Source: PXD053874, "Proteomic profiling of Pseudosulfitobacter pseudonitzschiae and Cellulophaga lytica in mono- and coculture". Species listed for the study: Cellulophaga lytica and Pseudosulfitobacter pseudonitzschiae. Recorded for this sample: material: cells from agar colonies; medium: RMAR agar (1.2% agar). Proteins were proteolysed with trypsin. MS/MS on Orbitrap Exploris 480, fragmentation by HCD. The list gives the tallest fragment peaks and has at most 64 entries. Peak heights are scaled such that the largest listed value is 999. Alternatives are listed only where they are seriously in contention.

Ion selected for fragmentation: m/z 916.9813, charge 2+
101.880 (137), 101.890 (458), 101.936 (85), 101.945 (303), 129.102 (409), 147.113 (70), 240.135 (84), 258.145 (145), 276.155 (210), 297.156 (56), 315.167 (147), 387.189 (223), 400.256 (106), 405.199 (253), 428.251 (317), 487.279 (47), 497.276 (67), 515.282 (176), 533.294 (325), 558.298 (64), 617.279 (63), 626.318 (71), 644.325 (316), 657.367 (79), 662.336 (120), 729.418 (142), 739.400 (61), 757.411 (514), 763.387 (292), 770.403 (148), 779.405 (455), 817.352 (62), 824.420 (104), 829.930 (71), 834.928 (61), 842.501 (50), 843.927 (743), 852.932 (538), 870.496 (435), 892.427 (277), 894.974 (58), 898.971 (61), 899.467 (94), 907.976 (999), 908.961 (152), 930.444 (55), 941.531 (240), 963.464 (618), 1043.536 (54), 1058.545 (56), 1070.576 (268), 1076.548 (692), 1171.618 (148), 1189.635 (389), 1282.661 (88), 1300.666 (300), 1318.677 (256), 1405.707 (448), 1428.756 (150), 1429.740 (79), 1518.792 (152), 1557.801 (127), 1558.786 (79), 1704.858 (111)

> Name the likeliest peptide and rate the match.
#1 KGELSEILAETEKEEK: very high

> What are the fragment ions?
129.10 is y1-H2O; 147.11 is y1; 258.15 is y2-H2O; 276.16 is y2; 297.16 is b3-H2O; 315.17 is b3; 387.19 is y3-H2O; 400.26 is a4; 405.20 is y3; 428.25 is b4; 497.28 is b5-H2O; 515.28 is b5; 533.29 is y4; 626.32 is b6-H2O; 644.33 is b6; 662.34 is y5; 729.42 is a7; 739.40 is b7-H2O; 757.41 is b7; 763.39 is y6; 770.40 is b14-H2O++; 779.41 is b14++; 824.42 is y14++; 834.93 is b15-H2O++; 842.50 is a8; 843.93 is b15++; 852.93 is y15++; 870.50 is b8; 892.43 is y7; 907.98 is precursor-H2O++; 941.53 is b9; 963.46 is y8; 1058.55 is y9-H2O; 1070.58 is b10; 1076.55 is y9; 1171.62 is b11; 1189.64 is y10; 1282.66 is b12-H2O; 1300.67 is b12; 1318.68 is y11; 1405.71 is y12; 1428.76 is b13; 1518.79 is y13; 1557.80 is b14; 1704.86 is y15

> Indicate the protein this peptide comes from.
C4-type zinc ribbon domain-containing protein (Celly_0593, F0RAN5, Cellulophaga lytica), residues 151 to 166.

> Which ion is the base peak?
The ion precursor-H2O++ accounts for m/z 907.976: the whole peptide after loss of water.

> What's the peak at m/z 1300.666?
You are looking at b12 at m/z 1300.666, which corresponds to the first 12 residues (KGELSEILAETE), charge 1+.